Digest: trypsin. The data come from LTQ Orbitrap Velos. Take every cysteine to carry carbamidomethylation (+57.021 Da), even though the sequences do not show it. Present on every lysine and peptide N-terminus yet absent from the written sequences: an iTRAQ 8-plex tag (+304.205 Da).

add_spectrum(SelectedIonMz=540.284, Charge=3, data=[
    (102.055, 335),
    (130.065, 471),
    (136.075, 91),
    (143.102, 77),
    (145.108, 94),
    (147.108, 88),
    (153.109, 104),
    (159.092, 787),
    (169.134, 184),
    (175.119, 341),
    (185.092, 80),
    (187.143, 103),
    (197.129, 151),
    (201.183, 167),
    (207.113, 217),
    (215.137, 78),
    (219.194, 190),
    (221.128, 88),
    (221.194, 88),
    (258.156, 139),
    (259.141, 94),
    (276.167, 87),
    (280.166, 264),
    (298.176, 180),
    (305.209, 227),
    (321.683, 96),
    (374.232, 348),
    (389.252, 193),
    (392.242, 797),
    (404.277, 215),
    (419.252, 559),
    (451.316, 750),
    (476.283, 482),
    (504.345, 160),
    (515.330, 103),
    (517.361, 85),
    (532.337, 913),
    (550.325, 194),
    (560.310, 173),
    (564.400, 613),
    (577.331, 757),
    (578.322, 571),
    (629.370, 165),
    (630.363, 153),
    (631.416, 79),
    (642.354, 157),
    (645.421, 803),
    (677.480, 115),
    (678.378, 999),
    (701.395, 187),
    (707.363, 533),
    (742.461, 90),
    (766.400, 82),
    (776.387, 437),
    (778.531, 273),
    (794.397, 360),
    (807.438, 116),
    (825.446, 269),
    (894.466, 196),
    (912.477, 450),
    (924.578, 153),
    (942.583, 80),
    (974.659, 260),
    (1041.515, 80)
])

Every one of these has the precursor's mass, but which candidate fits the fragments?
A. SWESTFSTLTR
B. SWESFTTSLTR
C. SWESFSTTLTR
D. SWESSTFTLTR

B, which is SWESFTTSLTR. How many b and y ions match? 11 for A, 13 for B, 11 for C and 10 for D.

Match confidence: 99%
Fragment matches: imm(E) at 102.055 | imm(W) at 159.092 | y(1) at 175.119 | internal LT-CO at 187.143 | internal LT-H2O at 197.129 | internal LT at 215.137 | y(2)-H2O at 258.156 | y(2)-NH3 at 259.141 | y(2) at 276.167 | y(5)-H2O²⁺ at 280.166 | y(3) at 389.252 | b(1) at 392.242 | y(4) at 476.283 | a(2) at 550.325 | b(2)-H2O at 560.310 | y(5) at 577.331 | b(2) at 578.322 | y(6) at 678.378 | b(3) at 707.363 | a(4) at 766.400 | b(4)-H2O at 776.387 | b(4) at 794.397 | y(7)-H2O at 807.438 | y(7) at 825.446 | y(8)-H2O at 894.466 | y(8) at 912.477 | y(9) at 1041.515